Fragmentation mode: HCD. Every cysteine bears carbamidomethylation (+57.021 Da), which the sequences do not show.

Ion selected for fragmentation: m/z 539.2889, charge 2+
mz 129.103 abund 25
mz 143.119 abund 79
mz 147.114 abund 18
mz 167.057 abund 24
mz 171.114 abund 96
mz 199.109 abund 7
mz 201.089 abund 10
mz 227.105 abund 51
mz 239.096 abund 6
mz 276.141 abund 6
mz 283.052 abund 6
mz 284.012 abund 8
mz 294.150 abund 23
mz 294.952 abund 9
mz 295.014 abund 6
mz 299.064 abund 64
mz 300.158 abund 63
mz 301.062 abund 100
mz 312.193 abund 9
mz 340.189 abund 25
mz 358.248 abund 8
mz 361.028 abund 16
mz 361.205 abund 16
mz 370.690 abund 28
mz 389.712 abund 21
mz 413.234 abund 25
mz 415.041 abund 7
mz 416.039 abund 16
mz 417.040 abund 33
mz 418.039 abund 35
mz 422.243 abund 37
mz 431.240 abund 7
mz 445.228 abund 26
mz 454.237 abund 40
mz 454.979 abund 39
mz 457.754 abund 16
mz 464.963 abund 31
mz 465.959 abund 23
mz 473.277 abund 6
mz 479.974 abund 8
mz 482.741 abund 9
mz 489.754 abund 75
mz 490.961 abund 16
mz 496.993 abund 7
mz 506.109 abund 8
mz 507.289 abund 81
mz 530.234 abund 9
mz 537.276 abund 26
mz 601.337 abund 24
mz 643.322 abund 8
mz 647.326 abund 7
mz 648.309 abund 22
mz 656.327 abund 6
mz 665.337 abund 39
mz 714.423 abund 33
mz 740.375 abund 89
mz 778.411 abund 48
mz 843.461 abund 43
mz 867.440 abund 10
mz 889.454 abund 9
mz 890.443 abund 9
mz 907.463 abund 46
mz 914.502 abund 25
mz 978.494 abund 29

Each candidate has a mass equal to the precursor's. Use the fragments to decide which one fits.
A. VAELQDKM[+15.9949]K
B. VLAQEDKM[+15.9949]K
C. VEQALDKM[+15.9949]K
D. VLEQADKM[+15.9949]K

VAELQDKM[+15.9949]K, option A.

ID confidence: 0.99
Matched peaks: y1 at 147.114 | y2 at 294.150 | y3 at 422.243 | y4 at 537.276 | y5 at 665.337 | y6 at 778.411 | y6(2+) at 389.712 | y7 at 907.463 | y7(2+) at 454.237 | y8 at 978.494 | y8(2+) at 489.754 | b2 at 171.114 | b3 at 300.158 | b4 at 413.234 | b6 at 656.327 | y1-H2O at 129.103 | y2-H2O at 276.141 | y3-CH4SO at 358.248 | y4-CH4SO at 473.277 | y5-CH4SO at 601.337 | y5-H2O at 647.326 | y5-NH3 at 648.309 | y6-CH4SO at 714.423 | y7-CH4SO at 843.461 | y7-H2O at 889.454 | y7-NH3 at 890.443 | y7-H2O(2+) at 445.228 | y8-CH4SO at 914.502 | y8-CH4SO(2+) at 457.754 | a2 at 143.119 | prec-CH4SO(2+) at 507.289 | int AE at 201.089